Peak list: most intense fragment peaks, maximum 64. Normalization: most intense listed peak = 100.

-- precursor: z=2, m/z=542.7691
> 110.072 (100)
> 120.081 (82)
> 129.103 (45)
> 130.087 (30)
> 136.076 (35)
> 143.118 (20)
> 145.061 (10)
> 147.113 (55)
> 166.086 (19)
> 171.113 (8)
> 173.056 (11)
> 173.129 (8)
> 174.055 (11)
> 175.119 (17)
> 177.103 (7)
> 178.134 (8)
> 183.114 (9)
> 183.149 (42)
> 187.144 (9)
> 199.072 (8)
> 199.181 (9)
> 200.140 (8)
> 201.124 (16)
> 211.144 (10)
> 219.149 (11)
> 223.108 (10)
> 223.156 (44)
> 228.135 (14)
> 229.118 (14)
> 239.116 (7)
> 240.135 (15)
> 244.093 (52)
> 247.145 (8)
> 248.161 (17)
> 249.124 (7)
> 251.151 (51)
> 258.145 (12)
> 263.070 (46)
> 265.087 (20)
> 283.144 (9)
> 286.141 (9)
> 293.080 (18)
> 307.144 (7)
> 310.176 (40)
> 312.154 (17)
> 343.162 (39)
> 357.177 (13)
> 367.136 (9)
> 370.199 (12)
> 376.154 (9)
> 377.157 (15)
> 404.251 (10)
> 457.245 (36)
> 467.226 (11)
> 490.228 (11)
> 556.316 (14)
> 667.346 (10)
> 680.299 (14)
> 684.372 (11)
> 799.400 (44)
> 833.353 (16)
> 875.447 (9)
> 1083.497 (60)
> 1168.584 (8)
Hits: {"DGIDQVFYK": "confident, 99%"}
Modifications: none | Formula: C50H73N11O16 | Calculated monoisotopic mass: 1083.5237 Da | Intensity explained: 37% | Stretches of unproven order: D1-G2
Assigned peaks: 120.081 is immonium F; 129.103 is y1-H2O; 130.087 is y1-NH3; 136.076 is immonium Y; 145.061 is a2; 147.113 is y1; 173.056 is b2; 258.145 is a3; 286.141 is b3; 310.176 is y2; 343.162 is internal DQV; 357.177 is internal IDQ; 457.245 is y3; 490.228 is internal DQVF; 556.316 is y4; 667.346 is y5-NH3; 684.372 is y5; 799.400 is y6

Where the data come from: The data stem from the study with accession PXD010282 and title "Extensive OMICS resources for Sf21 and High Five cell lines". Species listed for the study: Spodoptera frugiperda and Trichoplusia ni. The protein sample was treated with trypsin for digestion. Fragment peaks have been charge-reduced to 1+ wherever their charge could be determined.